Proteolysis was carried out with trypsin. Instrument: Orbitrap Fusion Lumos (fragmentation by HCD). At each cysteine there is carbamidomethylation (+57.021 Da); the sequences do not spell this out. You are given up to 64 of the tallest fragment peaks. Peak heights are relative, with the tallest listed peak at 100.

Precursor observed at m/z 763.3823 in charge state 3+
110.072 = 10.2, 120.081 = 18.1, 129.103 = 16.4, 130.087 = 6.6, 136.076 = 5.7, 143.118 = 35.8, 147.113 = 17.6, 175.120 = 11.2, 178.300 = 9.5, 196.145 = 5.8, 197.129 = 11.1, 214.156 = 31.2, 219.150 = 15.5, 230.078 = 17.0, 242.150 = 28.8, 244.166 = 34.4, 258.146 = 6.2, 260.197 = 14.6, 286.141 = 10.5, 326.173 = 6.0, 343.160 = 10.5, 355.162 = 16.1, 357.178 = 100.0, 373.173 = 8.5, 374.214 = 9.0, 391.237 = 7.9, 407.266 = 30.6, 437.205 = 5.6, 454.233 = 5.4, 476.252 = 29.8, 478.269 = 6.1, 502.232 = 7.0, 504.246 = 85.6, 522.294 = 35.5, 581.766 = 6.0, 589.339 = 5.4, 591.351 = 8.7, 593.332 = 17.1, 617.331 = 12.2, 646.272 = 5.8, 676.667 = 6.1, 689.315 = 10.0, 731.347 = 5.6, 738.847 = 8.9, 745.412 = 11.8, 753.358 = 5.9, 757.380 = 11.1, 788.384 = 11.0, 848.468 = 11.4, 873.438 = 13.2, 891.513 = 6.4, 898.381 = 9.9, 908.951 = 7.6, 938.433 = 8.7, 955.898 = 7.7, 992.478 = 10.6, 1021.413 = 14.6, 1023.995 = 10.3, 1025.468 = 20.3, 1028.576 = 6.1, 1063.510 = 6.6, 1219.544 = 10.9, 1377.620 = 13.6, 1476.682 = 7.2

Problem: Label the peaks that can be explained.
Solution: 175.120 (y1 +R), 374.214 (y3 +QA), 753.358 (y6 +TYD), 938.433 (y8 +NA), 1025.468 (y9 +S), 581.766 (y10++ +H), 1219.544 (y11 +G), 1377.620 (y13 +SA), 689.315 (y13++), 1476.682 (y14 +V), 738.847 (y14++), 788.384 (y15++ +V), 873.438 (y17++ +GI), 908.951 (y18++ +A), 1023.995 (y20++ +TE), 242.150 (b2 +QL), 326.173 (b3-NH3), 454.233 (b4-H2O), 214.156 (a2), 757.380 (parent-H2O+++), 258.146 (int. VSA), 110.072 (imm. H), 136.076 (imm. Y)

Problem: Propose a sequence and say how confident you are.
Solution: {"QLTEAGIVVSAGHSNATYDQAR": 0.99}

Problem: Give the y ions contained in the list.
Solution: y1, y3, y6, y8, y9, y10, y11, y13, y14, y15, y17, y18 and y20.

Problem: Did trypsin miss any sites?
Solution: No site was missed.

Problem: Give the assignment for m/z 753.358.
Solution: The peak at m/z 753.358 is the ion y6, which here means the last 6 residues (TYDQAR), charge 1+.

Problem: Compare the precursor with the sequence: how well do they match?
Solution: m/z (calc) = 763.3804; error = +2.5 ppm.